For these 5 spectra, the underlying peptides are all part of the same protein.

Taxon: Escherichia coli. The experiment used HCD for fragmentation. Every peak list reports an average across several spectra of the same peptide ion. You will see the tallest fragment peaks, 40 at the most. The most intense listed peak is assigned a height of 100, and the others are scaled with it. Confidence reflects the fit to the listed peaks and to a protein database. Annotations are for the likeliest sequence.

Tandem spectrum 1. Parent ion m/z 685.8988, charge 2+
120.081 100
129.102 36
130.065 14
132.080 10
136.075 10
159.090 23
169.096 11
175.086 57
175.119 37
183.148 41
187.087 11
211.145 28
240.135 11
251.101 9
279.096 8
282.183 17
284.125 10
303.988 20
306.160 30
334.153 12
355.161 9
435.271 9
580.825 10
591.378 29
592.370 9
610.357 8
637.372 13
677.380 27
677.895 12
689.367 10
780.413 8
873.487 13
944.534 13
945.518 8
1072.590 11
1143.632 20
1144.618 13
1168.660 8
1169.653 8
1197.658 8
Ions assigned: imm(F) = 120.08 | y1 = 175.12 | a2 = 183.15 | b2 = 211.15 | b3 = 282.18 | y3 = 435.27 | y10++ = 580.83 | y4 = 591.38 | y11++ = 637.37 | p-NH3++ = 677.38 | y5-NH3 = 689.37 | b8 = 780.41 | y7-NH3 = 873.49 | y8-NH3 = 944.53 | y9-NH3 = 1072.59 | y10-NH3 = 1143.63 | y10-NH3 isotope = 1144.62
ID: PLAQAAIDRFIR [high, 99%]

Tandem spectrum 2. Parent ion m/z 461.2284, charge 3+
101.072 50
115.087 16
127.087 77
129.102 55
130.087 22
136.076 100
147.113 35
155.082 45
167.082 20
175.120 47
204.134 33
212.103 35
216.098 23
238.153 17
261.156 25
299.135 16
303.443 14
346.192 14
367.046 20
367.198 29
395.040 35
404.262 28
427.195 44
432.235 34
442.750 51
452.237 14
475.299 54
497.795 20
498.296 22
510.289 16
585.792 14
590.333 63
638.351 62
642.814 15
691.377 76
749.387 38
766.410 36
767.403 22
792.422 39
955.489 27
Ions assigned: imm(Q) = 101.07 | imm(Y) = 136.08 | y1 = 175.12 | b2 = 212.10 | SQ internal = 216.10 | y4++ = 238.15 | b3 = 299.14 | y6++ = 346.19 | y3 = 404.26 | b4 = 427.20 | y4 = 475.30 | y10++ = 585.79 | y11++ = 642.81 | y6 = 691.38 | y7 = 792.42 | y8 = 955.49
ID: PNSQYTTDATKR [high, 99%]

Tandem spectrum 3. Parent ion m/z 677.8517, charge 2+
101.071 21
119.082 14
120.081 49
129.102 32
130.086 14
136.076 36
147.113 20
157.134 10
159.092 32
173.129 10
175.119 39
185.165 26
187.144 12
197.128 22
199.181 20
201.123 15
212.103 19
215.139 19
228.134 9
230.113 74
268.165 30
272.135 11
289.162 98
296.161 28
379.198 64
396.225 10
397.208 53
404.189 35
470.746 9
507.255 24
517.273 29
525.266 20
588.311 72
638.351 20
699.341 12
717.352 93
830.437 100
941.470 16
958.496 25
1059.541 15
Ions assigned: imm(Q) = 101.07 | y1 = 175.12 | IT-CO internal = 187.14 | IT-H2O internal = 197.13 | TQ-H2O internal = 212.10 | IT internal = 215.14 | TQ internal = 230.11 | a3 = 268.17 | y2-NH3 = 272.14 | y2 = 289.16 | b3 = 296.16 | b4-H2O = 379.20 | b4 = 397.21 | y3 = 404.19 | y8-H2O++ = 470.75 | b5-H2O = 507.26 | y4 = 517.27 | b5 = 525.27 | y5 = 588.31 | b6 = 638.35 | y6-H2O = 699.34 | y6 = 717.35 | y7 = 830.44 | y8-NH3 = 941.47 | y8 = 958.50 | y9 = 1059.54
ID: Q[-17.0265]AITQLEALDNR [high, 99%]

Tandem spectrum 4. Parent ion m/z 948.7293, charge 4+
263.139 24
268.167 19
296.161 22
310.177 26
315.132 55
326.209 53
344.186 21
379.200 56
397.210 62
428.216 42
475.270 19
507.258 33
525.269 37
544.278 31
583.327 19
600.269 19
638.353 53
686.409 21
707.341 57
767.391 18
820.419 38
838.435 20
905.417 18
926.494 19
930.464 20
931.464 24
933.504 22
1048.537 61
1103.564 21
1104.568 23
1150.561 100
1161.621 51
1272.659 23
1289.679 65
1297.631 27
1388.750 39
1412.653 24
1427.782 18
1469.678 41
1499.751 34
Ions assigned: a3 = 268.17 | b3 = 296.16 | y2 = 310.18 | b4-H2O = 379.20 | b4 = 397.21 | b5-H2O = 507.26 | b5 = 525.27 | y4 = 544.28 | b6 = 638.35 | y5 = 707.34 | b7 = 767.39 | y6 = 820.42 | b8 = 838.44 | y7 = 933.50 | y8 = 1048.54 | y9 = 1161.62 | y10-NH3 = 1272.66 | y10 = 1289.68 | y11 = 1388.75 | b13 = 1499.75
ID: Q[-17.0265]AITQLEALDNRYPFGPYSQQVQLDLIYAYYK [high, 99%]

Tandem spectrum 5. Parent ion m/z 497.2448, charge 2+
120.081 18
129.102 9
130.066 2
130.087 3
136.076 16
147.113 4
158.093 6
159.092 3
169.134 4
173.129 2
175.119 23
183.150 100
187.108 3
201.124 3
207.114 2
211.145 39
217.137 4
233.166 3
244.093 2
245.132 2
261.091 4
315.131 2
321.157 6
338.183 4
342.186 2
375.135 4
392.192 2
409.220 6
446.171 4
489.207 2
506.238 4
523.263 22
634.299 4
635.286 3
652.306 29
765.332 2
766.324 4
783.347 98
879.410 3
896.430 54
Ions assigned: imm(Y) = 136.08 | y1-NH3 = 158.09 | y1 = 175.12 | a2 = 183.15 | b2 = 211.15 | LM-CO internal = 217.14 | EN internal = 244.09 | LM internal = 245.13 | ME internal = 261.09 | ENA internal = 315.13 | y2-NH3 = 321.16 | y2 = 338.18 | b3 = 342.19 | MEN internal = 375.14 | y3 = 409.22 | MENA internal = 446.17 | y4-NH3 = 506.24 | y4 = 523.26 | y5-H2O = 634.30 | y5 = 652.31 | y6-H2O = 765.33 | y6-NH3 = 766.32 | y6 = 783.35 | y7-NH3 = 879.41 | y7 = 896.43
ID: PLMENAYR [high, 99%]

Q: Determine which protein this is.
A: Outer membrane protein assembly factor BamD (bamD, P0AC02).

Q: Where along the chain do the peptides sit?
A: QAITQLEALDNR (50-61), QAITQLEALDNRYPFGPYSQQVQLDLIYAYYK (50-81), PLAQAAIDRFIR (86-97), PNSQYTTDATKR (155-166), PLMENAYR (216-223).

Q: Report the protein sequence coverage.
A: 26% of the sequence (64 out of 245 residues).